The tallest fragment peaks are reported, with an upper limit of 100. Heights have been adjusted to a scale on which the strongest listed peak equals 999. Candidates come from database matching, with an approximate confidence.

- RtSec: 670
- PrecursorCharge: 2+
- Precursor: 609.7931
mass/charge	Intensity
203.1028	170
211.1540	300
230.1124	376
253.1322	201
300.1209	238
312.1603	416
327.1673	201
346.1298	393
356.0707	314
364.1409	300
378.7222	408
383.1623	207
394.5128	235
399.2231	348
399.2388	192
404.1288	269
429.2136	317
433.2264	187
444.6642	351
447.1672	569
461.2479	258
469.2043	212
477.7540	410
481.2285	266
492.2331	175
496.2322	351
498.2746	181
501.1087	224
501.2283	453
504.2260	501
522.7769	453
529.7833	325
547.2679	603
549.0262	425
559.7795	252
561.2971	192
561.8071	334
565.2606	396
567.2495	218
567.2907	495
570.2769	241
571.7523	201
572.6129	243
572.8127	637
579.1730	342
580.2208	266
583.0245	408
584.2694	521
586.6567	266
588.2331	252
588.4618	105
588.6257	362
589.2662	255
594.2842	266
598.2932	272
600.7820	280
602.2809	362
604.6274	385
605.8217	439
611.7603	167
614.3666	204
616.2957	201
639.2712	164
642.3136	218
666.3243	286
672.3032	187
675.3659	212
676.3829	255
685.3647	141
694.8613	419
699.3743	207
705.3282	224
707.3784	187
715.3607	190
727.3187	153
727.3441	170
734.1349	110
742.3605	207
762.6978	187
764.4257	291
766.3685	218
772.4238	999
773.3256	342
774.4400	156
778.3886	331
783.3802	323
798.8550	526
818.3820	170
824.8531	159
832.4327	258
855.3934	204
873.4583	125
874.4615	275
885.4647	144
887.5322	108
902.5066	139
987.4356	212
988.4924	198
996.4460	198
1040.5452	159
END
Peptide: TEDTPTGAVAEK
Match confidence: 55%
Other possibilities: something else, probability 45%
Observed mass: 1217.572 Da
Fragment annotation:
a2: 203.1028
b3: 346.1298
b4: 447.1672
precursor-H2O²⁺: 600.7820
y7: 675.3659
y8: 772.4238
b8: 773.3256
y9: 873.4583
y10: 988.4924

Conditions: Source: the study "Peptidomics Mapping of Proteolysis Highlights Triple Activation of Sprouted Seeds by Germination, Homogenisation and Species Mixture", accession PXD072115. MS instrument: timsTOF Pro.